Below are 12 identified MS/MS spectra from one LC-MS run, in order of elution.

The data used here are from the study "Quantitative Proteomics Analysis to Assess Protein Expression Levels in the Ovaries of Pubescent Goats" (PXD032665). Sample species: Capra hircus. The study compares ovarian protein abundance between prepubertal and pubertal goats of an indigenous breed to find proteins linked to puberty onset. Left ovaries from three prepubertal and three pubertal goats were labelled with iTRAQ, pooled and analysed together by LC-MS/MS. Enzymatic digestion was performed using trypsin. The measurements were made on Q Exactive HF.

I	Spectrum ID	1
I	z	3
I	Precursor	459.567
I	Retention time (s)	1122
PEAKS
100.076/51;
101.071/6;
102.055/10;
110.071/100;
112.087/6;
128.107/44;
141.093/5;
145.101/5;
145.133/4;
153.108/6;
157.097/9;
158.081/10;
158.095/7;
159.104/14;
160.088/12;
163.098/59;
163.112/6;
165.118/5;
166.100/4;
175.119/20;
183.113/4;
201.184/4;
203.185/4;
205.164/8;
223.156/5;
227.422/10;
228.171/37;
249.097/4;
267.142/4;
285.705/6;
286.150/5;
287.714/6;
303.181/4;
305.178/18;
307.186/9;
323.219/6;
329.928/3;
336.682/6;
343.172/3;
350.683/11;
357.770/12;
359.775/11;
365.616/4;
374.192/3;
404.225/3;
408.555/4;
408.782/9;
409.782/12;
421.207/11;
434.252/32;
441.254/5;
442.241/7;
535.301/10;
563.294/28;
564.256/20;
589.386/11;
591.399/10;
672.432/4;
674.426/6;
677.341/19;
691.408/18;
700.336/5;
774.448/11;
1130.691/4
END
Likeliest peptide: [iTRAQ8plex]-EEHLC[Carbamidomethyl]TQR, 0.99
Modified residues: an iTRAQ 8-plex tag on the N-terminus and carbamidomethylation on C5
Assigned peaks: 101.071 (imm. Q); 102.055 (imm. E); 110.071 (imm. H); 112.087 (imm. R-NH3); 158.095 (y1-NH3); 175.119 (y1); 286.150 (y2-NH3); 303.181 (y2); 350.683 (b3^2+); 404.225 (y3); 434.252 (b1); 535.301 (a2); 563.294 (b2); 564.256 (y4); 677.341 (y5)

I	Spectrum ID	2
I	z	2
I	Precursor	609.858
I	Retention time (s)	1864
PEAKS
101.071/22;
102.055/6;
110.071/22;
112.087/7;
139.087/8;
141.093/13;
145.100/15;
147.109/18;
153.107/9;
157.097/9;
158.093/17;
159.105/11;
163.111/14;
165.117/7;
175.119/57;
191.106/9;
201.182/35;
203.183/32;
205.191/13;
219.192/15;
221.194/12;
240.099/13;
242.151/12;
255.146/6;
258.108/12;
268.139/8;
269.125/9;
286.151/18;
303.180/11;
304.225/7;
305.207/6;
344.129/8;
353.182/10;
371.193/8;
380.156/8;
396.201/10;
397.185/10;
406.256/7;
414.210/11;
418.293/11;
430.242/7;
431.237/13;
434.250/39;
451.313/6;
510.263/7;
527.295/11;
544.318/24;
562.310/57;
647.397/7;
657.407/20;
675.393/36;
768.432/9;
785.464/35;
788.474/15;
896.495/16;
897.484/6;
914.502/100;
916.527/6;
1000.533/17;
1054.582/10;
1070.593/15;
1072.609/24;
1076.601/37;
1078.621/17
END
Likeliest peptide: [iTRAQ8plex]-EQILQQR, 0.99
Modified residues: an iTRAQ 8-plex tag on the N-terminus
Assigned peaks: 101.071 (imm. Q); 102.055 (imm. E); 112.087 (imm. R-NH3); 158.093 (y1-NH3); 175.119 (y1); 286.151 (y2-NH3); 303.180 (y2); 406.256 (a1); 414.210 (y3-NH3); 431.237 (y3); 434.250 (b1); 527.295 (y4-NH3); 544.318 (y4); 562.310 (b2); 647.397 (a3); 657.407 (y5); 675.393 (b3); 768.432 (y6-NH3); 785.464 (y6); 788.474 (b4); 916.527 (b5)

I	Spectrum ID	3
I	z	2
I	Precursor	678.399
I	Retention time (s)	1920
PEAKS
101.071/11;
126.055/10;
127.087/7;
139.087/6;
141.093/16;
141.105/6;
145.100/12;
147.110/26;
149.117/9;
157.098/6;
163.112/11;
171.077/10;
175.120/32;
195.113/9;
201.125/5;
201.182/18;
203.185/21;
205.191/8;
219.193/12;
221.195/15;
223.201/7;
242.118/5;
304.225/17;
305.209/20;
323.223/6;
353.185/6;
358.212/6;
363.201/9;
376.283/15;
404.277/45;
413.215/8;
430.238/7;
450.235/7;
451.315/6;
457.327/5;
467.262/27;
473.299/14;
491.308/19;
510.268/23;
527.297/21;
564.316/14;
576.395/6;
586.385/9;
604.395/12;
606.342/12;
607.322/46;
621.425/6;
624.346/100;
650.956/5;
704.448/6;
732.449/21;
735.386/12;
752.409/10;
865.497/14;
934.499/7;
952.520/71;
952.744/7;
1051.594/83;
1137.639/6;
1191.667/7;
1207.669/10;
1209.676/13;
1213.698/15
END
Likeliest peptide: [iTRAQ8plex]-VSLQPPPASR, 0.99
Modified residues: an iTRAQ 8-plex tag on the N-terminus
Assigned peaks: 101.071 (imm. Q); 175.120 (y1); 195.113 (int(PP)); 201.125 (int(SL)); 363.201 (int(PPPA)); 376.283 (a1); 404.277 (b1); 413.215 (y4-NH3); 430.238 (y4); 450.235 (int(PPPAS)); 473.299 (b2-H2O); 491.308 (b2); 510.268 (y5-NH3); 527.297 (y5); 576.395 (a3); 586.385 (b3-H2O); 604.395 (b3); 606.342 (y6-H2O); 607.322 (y6-NH3); 624.346 (y6); 732.449 (b4); 735.386 (y7-NH3); 752.409 (y7); 865.497 (y8); 934.499 (y9-H2O); 952.520 (y9)

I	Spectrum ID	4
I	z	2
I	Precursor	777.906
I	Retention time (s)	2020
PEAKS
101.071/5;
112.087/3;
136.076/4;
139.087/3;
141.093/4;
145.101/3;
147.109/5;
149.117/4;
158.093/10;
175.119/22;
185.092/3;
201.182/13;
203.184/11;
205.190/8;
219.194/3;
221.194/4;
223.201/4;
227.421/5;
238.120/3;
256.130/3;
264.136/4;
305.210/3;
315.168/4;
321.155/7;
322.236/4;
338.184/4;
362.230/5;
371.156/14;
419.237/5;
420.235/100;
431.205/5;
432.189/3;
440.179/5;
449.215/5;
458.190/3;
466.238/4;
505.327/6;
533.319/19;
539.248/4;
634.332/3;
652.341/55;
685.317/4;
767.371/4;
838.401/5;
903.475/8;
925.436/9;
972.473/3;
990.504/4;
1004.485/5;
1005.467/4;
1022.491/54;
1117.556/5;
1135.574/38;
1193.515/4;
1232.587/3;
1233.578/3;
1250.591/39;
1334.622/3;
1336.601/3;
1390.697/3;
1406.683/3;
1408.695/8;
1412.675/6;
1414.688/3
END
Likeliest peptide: [iTRAQ8plex]-DLPSADSVQYR, 0.99
Modified residues: an iTRAQ 8-plex tag on the N-terminus
Assigned peaks: 101.071 (imm. Q); 112.087 (imm. R-NH3); 136.076 (imm. Y); 158.093 (y1-NH3); 175.119 (y1); 185.092 (int(PS)); 238.120 (int(PSA-H2O)); 256.130 (int(PSA)); 305.210 (tag ion); 315.168 (int(SVQ)); 321.155 (y2-NH3); 338.184 (y2); 371.156 (int(PSAD)); 420.235 (b1); 449.215 (y3-NH3); 458.190 (int(PSADS)); 466.238 (y3); 505.327 (a2); 533.319 (b2); 634.332 (y5-H2O); 652.341 (y5); 767.371 (y6); 838.401 (y7); 903.475 (b6); 925.436 (y8); 990.504 (b7); 1004.485 (y9-H2O); 1005.467 (y9-NH3); 1022.491 (y9); 1117.556 (y10-H2O); 1135.574 (y10)

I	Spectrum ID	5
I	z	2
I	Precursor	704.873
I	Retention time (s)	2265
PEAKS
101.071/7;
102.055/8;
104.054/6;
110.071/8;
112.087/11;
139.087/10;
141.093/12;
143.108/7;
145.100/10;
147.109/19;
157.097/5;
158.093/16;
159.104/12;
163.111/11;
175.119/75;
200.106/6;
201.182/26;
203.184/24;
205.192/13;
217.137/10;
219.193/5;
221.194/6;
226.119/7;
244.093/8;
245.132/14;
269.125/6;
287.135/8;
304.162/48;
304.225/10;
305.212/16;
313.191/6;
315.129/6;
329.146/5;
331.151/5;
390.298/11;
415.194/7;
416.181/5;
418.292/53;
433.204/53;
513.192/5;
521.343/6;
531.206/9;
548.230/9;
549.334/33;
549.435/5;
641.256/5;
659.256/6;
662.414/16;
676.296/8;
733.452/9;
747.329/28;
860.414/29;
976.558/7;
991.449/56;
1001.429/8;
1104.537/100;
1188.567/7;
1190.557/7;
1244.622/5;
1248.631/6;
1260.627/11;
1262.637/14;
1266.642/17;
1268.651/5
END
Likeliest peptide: [iTRAQ8plex]-LMLAQDEER, 0.99
Modified residues: an iTRAQ 8-plex tag on the N-terminus
Assigned peaks: 101.071 (imm. Q); 102.055 (imm. E); 104.054 (imm. M); 112.087 (imm. R-NH3); 158.093 (y1-NH3); 175.119 (y1); 217.137 (int(ML-CO)); 244.093 (int(QD)); 245.132 (int(ML)); 287.135 (y2-NH3); 304.162 (y2); 305.212 (tag ion); 315.129 (int(AQD)); 390.298 (a1); 415.194 (y3-H2O); 416.181 (y3-NH3); 418.292 (b1); 433.204 (y3); 521.343 (a2); 531.206 (y4-NH3); 548.230 (y4); 549.334 (b2); 659.256 (y5-NH3); 662.414 (b3); 676.296 (y5); 733.452 (b4); 747.329 (y6); 860.414 (y7); 976.558 (b6); 991.449 (y8)

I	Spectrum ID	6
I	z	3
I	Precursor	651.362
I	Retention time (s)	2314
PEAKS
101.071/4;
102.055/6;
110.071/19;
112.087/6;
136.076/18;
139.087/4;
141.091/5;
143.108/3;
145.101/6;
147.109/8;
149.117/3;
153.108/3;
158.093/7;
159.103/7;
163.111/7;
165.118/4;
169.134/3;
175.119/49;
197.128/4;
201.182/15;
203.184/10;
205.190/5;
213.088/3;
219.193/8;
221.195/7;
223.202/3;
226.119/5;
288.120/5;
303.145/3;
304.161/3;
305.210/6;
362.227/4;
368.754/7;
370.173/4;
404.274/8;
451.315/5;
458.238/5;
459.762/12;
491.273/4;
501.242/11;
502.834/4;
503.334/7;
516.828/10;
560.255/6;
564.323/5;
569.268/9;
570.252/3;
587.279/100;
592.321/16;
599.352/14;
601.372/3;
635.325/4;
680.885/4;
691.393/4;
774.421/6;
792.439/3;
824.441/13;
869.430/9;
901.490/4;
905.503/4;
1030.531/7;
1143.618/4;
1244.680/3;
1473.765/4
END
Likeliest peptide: [iTRAQ8plex]-TGEVTLEYRPVIDR, 0.90
Modified residues: an iTRAQ 8-plex tag on the N-terminus
Assigned peaks: 102.055 (imm. E); 112.087 (imm. R-NH3); 136.076 (imm. Y); 158.093 (y1-NH3); 175.119 (y1); 459.762 (y7^2+); 592.321 (b3); 599.352 (y5); 680.885 (y11^2+); 691.393 (b4); 792.439 (b5); 901.490 (y7-NH3); 1030.531 (y8-NH3); 1143.618 (y9-NH3)

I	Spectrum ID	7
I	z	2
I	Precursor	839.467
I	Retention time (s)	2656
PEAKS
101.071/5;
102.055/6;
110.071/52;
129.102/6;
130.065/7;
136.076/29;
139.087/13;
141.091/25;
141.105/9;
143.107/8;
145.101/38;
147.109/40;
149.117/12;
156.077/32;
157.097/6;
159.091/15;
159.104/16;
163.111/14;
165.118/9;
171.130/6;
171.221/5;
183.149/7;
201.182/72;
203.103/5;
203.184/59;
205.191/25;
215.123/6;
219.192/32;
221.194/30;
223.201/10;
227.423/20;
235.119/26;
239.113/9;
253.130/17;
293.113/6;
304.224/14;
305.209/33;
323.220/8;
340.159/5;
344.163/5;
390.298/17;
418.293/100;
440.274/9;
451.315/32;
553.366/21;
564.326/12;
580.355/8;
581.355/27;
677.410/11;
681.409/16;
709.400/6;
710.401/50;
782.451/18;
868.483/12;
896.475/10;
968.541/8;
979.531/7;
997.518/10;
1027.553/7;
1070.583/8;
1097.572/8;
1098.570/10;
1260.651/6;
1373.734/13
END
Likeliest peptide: [iTRAQ8plex]-LYEWTTEK[iTRAQ8plex], 0.99
Modified residues: an iTRAQ 8-plex tag on the N-terminus and an iTRAQ 8-plex tag on K8
Assigned peaks: 102.055 (imm. E); 136.076 (imm. Y); 159.091 (imm. W); 305.209 (tag ion); 390.298 (a1); 418.293 (b1); 451.315 (y1); 553.366 (a2); 580.355 (y2); 581.355 (b2); 681.409 (y3); 710.401 (b3); 782.451 (y4); 868.483 (a4); 896.475 (b4); 968.541 (y5); 997.518 (b5); 1097.572 (y6); 1098.570 (b6); 1260.651 (y7)

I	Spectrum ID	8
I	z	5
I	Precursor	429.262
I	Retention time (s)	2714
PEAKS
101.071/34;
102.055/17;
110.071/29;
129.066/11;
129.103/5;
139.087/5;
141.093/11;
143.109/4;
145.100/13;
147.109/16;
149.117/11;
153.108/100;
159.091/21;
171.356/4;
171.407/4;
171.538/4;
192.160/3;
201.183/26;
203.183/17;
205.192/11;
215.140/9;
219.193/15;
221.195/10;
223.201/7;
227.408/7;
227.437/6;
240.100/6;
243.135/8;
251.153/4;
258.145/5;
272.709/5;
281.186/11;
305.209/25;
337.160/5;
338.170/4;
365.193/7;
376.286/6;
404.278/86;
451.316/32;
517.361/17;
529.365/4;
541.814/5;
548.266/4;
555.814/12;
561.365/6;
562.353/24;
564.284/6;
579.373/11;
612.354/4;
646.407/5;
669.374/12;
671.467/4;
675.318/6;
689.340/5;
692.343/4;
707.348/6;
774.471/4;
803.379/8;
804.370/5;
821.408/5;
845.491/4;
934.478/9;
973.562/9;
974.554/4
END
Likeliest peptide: [iTRAQ8plex]-VIEQAQHINLLQK[iTRAQ8plex], 0.99
Modified residues: an iTRAQ 8-plex tag on the N-terminus and an iTRAQ 8-plex tag on K13
Assigned peaks: 101.071 (imm. Q); 102.055 (imm. E); 110.071 (imm. H); 305.209 (tag ion); 337.160 (int(AQH)); 365.193 (int(HIN)); 376.286 (a1); 404.278 (b1); 451.316 (y1); 517.361 (b2); 555.814 (b7^2+); 561.365 (y2-H2O); 562.353 (y2-NH3); 579.373 (y2); 612.354 (b8^2+); 646.407 (b3); 669.374 (b9^2+); 774.471 (b4); 845.491 (b5); 973.562 (b6)

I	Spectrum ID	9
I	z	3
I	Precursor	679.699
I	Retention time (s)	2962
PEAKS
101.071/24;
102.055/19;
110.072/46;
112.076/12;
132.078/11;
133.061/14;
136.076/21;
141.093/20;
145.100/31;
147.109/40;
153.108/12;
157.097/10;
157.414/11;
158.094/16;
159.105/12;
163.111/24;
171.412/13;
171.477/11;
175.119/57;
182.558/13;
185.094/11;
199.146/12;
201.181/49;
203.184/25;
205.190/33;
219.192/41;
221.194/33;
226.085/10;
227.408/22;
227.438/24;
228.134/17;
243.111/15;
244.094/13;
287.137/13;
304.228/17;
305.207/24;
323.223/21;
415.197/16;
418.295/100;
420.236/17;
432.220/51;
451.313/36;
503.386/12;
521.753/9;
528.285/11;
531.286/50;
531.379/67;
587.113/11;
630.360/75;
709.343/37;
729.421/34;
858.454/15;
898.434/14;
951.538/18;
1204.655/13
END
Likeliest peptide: [iTRAQ8plex]-LLFSADNNEVVVGAER, 0.99
Modified residues: an iTRAQ 8-plex tag on the N-terminus
Assigned peaks: 102.055 (imm. E); 158.094 (y1-NH3); 175.119 (y1); 228.134 (int(VGA)); 287.137 (y2-NH3); 415.197 (y4-NH3); 418.295 (b1); 432.220 (y4); 503.386 (a2); 531.286 (y5); 531.379 (b2); 630.360 (y6); 729.421 (y7); 858.454 (y8); 951.538 (b6)

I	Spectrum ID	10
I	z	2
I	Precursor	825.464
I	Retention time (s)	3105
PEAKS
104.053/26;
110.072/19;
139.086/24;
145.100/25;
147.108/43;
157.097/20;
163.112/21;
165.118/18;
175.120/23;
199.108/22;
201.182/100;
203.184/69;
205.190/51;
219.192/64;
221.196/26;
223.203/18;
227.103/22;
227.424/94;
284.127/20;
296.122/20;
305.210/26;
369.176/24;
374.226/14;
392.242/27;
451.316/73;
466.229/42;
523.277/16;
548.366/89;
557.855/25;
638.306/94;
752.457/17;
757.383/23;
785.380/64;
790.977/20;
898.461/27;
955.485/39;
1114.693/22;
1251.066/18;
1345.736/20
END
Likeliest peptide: [iTRAQ8plex]-SMDFIGMIK[iTRAQ8plex], 0.99
Modified residues: an iTRAQ 8-plex tag on the N-terminus and an iTRAQ 8-plex tag on K9
Assigned peaks: 104.053 (imm. M); 305.210 (tag ion); 392.242 (b1); 451.316 (y1); 523.277 (b2); 638.306 (b3); 752.457 (y4); 757.383 (a4); 785.380 (b4); 898.461 (b5); 955.485 (b6)

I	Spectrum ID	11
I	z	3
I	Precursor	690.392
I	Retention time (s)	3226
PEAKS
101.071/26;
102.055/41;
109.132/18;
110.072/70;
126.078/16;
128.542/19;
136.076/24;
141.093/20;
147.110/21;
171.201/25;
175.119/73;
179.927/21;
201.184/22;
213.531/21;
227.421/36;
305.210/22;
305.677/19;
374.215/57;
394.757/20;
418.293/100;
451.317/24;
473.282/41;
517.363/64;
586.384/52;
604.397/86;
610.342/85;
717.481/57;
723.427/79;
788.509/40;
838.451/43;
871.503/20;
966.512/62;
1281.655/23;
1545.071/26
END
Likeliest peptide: [iTRAQ8plex]-LVSLASEVQDLHVAQR, 0.99
Modified residues: an iTRAQ 8-plex tag on the N-terminus
Assigned peaks: 101.071 (imm. Q); 102.055 (imm. E); 110.072 (imm. H); 175.119 (y1); 305.677 (y5^2+); 374.215 (y3); 418.293 (b1); 473.282 (y4); 517.363 (b2); 586.384 (b3-H2O); 604.397 (b3); 610.342 (y5); 717.481 (b4); 723.427 (y6); 788.509 (b5); 838.451 (y7); 966.512 (y8); 1281.655 (y11)

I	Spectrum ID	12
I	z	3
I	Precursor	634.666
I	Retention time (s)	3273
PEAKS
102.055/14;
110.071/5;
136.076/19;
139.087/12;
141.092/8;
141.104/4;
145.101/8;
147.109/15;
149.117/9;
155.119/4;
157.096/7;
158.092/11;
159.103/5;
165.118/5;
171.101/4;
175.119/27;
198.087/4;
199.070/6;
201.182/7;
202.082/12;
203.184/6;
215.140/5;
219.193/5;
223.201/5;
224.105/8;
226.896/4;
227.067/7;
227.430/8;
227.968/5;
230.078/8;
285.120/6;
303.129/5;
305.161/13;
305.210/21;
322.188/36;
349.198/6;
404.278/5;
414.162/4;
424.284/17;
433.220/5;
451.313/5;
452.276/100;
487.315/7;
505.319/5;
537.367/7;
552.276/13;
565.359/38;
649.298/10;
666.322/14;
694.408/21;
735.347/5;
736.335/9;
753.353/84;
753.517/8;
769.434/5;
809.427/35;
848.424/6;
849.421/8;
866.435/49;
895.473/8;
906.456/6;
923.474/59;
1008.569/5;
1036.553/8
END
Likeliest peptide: [iTRAQ8plex]-FIEDNLLSNTEFR, 0.99
Modified residues: an iTRAQ 8-plex tag on the N-terminus
Assigned peaks: 102.055 (imm. E); 158.092 (y1-NH3); 175.119 (y1); 202.082 (int(SN)); 230.078 (int(DN)); 285.120 (int(SNT-H2O)); 303.129 (int(SNT)); 305.161 (y2-NH3); 305.210 (tag ion); 322.188 (y2); 424.284 (a1); 433.220 (y3-H2O); 452.276 (b1); 537.367 (a2); 552.276 (y4); 565.359 (b2); 649.298 (y5-NH3); 666.322 (y5); 694.408 (b3); 735.347 (y6-H2O); 736.335 (y6-NH3); 753.353 (y6); 809.427 (b4); 848.424 (y7-H2O); 849.421 (y7-NH3); 866.435 (y7); 906.456 (b5-NH3); 923.474 (b5); 1008.569 (a6); 1036.553 (b6)